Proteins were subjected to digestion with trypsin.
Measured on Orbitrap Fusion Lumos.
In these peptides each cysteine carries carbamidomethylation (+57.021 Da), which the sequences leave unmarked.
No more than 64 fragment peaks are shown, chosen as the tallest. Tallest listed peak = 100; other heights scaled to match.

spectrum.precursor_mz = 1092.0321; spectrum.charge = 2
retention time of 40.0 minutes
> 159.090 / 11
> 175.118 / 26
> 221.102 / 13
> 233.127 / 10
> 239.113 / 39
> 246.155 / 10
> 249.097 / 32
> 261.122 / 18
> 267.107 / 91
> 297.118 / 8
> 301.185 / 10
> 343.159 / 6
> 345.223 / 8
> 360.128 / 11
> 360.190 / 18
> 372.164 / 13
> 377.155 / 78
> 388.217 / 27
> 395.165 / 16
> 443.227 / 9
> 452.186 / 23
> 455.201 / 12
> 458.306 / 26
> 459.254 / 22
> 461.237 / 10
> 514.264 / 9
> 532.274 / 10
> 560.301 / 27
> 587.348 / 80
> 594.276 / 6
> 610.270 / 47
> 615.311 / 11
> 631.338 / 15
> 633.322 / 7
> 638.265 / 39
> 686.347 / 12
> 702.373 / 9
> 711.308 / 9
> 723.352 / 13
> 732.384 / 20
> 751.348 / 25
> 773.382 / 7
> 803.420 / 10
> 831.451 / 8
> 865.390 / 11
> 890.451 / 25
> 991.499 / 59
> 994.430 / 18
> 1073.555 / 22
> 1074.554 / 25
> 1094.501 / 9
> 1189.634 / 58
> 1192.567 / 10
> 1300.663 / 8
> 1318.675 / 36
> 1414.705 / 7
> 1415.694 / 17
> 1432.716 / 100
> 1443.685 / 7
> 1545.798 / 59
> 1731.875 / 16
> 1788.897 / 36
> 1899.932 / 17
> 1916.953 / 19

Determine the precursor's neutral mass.
2182.050 Da, where the mass equals 2 times (m/z − 1.00728).

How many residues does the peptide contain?
The peptide has 19 residues.

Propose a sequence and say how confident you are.
HEQGWINEVVTSTDELVAR
Reliability: very strong, 99%

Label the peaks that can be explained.
1432.716 = y13 | 267.107 = b2 | 587.348 = y5 | 377.155 = b3-H2O | 1545.798 = y14 | 991.499 = y9 | 1189.634 = y11 | 610.270 = a5 | 239.113 = a2 | 638.265 = b5 | 1788.897 = y16 | 1318.675 = y12 | 249.097 = b2-H2O | 175.118 = y1 | 458.306 = y4 | 751.348 = b6 | 890.451 = y8 | 452.186 = b4 | 1916.953 = y17 | 994.430 = b8 | 1899.932 = y17-NH3 | 1415.694 = y13-NH3 | 1731.875 = y15 | 395.165 = b3 | 372.164 = int QGW | 723.352 = a6 | 159.090 = immonium W | 865.390 = b7 | 803.420 = y7 | 246.155 = y2 | 1192.567 = b10 | 702.373 = y6 | 345.223 = y3 | 1300.663 = y12-H2O | 1414.705 = y13-H2O | 343.159 = int NEV

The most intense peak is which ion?
m/z 1432.716 is identified as y13, representing the last 13 residues (NEVVTSTDELVAR), charge 1+.

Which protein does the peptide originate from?
Urocanate hydratase (hutU, A5FIN3), residues 278 to 296.

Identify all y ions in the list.
y1, y2, y3, y4, y5, y6, y7, y8, y9, y11, y12, y13, y14, y15, y16 and y17.

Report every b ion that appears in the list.
b2, b3, b4, b5, b6, b7, b8 and b10.